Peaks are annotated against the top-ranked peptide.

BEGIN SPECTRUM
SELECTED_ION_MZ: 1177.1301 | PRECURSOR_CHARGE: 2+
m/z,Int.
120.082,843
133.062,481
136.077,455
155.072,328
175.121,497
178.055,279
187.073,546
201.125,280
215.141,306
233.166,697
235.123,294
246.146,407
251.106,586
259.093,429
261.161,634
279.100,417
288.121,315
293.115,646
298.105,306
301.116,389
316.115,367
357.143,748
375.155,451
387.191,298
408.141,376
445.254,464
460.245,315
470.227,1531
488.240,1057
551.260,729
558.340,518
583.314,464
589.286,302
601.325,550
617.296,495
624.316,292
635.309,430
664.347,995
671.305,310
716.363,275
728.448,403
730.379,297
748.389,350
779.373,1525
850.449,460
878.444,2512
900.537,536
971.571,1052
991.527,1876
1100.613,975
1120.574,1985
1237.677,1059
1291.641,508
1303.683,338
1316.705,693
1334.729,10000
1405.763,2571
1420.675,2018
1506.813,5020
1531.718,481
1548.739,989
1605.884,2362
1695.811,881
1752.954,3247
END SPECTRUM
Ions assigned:
  120.082 imm. F
  175.121 y1
  187.073 int GE
  201.125 b2
  215.141 int TI
  233.166 int IF-28
  235.123 int PH
  261.161 int IF
  288.121 int GET
  375.155 int SGET
  387.191 b4
  445.254 y4
  460.245 a5
  470.227 b5-18
  488.240 b5
  558.340 y5
  583.314 b6-18
  601.325 b6
  728.448 y7
  730.379 b7-18
  748.389 b7
  900.537 y9
  971.571 y10
  1100.613 y11
  1237.677 y12
  1316.705 y13-18
  1334.729 y13
  1405.763 y14
  1506.813 y15
  1605.884 y16
  1752.954 y17
Sequences that fit:
- ISGETIFVTAPHEATAGIIGVNR - 0.99
Modified residues: none
Formula: C104H169N29O33
Calculated mass: 2352.2438 Da
Error: +0.8 ppm
Explained intensity: 62%
Backbone bonds with an ion: 16 of 22
Taxon: Homo sapiens
Neutral mass: 2352.246 Da
Order not shown by the fragments: I1-S2, G3-E4, T15-A16, G17-I18, G20-N22

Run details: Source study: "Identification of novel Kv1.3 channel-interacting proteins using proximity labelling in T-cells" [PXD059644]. In terms of species, the sample is from Homo sapiens. Sample conditions: strain: Jurkat clone E6-1; material: cells; medium: RPMI-1640 with 10% FBS. The proteins were cleaved with trypsin. The spectra were recorded on Q Exactive. Peaks come from MaxQuant's processed lists, in which most multiply charged fragments are given as 1+.